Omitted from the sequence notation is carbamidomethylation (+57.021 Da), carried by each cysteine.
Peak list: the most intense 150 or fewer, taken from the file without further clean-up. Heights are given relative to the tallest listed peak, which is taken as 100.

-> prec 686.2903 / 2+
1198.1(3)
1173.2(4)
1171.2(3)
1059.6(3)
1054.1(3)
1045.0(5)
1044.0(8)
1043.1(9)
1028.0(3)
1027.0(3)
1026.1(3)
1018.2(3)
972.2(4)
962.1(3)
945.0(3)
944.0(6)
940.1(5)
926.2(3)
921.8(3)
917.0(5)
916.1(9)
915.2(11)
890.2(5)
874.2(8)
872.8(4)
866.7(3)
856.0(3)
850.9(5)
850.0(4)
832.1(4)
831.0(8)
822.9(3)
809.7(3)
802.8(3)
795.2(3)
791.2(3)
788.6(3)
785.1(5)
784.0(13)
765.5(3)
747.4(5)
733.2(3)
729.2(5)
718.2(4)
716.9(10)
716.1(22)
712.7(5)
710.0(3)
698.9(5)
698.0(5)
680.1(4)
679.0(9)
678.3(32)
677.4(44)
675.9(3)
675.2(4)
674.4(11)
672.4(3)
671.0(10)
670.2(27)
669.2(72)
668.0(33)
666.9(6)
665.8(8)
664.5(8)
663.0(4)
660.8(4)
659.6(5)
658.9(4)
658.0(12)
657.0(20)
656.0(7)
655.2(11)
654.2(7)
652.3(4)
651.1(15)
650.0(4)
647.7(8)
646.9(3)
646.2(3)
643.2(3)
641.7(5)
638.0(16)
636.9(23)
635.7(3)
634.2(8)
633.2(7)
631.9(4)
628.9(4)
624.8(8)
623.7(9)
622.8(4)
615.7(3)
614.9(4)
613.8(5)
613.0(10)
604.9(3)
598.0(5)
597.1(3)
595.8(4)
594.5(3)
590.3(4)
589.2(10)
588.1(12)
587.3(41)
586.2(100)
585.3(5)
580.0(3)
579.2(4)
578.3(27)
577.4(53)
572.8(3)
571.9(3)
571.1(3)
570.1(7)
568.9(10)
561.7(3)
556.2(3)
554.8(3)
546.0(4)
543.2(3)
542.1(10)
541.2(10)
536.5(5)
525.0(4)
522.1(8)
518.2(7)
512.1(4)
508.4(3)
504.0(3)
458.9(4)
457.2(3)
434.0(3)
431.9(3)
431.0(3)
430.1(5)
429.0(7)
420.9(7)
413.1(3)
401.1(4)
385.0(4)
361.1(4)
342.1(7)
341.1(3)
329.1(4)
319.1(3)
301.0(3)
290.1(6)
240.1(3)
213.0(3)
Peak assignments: 420.9 (y3 +MDR); 522.1 (y4 +T); 636.9 (y5 +D); 784.0 (y6 +M(+15.99)); 915.2 (y7 +M); 1043.1 (y8 +Q); 1171.2 (y9 +Q); 586.2 (y9^2); 329.1 (b3 +TVQ); 457.2 (b4 +Q); 301.0 (a3); 429.0 (a4); 677.4 (precursor-H2O^2); 785.1 (y6+i)
Sequences that fit: {"TVQQMM(+15.99)DTMDR": 0.95}
PTMs: oxidation on M6
Elemental formula: C52H90N16O21S3
Precursor error: +2.3 ppm
Intensity explained: 20%
Bond coverage: 7 of 10
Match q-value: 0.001
Observed mass: 1370.566 Da
Stretches of unproven order: T1-V2, M9-R11

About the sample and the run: The proteins were cleaved with trypsin. Fragmentation type: CID. Fragments were measured at unit resolution, so match them within 0.5 m/z.